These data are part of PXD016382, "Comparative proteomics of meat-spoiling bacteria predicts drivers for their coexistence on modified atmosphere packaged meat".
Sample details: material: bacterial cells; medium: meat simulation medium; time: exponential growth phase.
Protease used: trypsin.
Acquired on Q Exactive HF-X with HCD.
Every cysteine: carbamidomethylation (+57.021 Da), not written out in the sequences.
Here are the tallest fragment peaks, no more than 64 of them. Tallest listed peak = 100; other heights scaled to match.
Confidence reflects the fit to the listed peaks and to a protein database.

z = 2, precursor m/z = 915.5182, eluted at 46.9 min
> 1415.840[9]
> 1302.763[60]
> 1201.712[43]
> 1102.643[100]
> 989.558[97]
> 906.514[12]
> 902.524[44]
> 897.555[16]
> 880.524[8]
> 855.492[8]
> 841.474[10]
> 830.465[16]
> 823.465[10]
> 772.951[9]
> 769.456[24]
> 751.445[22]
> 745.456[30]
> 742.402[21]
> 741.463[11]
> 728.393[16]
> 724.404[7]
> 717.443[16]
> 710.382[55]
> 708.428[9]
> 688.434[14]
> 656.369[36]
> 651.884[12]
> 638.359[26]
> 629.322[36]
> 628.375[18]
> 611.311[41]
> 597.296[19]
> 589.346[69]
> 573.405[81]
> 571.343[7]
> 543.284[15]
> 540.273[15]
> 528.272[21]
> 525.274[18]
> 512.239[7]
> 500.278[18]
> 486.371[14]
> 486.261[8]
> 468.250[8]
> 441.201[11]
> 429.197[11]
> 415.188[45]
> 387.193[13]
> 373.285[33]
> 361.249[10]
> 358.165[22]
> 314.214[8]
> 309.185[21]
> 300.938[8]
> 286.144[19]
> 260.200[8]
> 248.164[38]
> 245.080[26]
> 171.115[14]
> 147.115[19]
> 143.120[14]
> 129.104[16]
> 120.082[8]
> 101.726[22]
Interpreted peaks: y10 1102.64 | y9 989.56 | y5 589.35 | y12 1302.76 | b7-H2O 710.38 | b4 415.19 | y8 902.52 | y11 1201.71 | b6-H2O 611.31 | y2 248.16 | b6 629.32 | int. DE 245.08 | int. DEL 358.17 | b5 528.27 | b3 286.14 | y1 147.12 | a5 500.28 | y15 2+ 830.47 | b7 728.39 | y1-H2O 129.10 | y6 717.44 | a2 143.12 | b2 171.12 | a4 387.19 | precursor-H2O 2+ 906.51 | y12 2+ 651.88 | y3 361.25 | b8-H2O 823.47 | b8 841.47 | y13 1415.84 | y14 2+ 772.95 | y13 2+ 708.43 | int. LTV 314.21
Interpretation: AVDELTVISGQKPMITK
ID confidence: secure
Not ruled out: none close
Chemical formula: C80H140N20O26S
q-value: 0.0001
Order not fixed by the main ion series: A1-V2, G10-Q11, P13-M14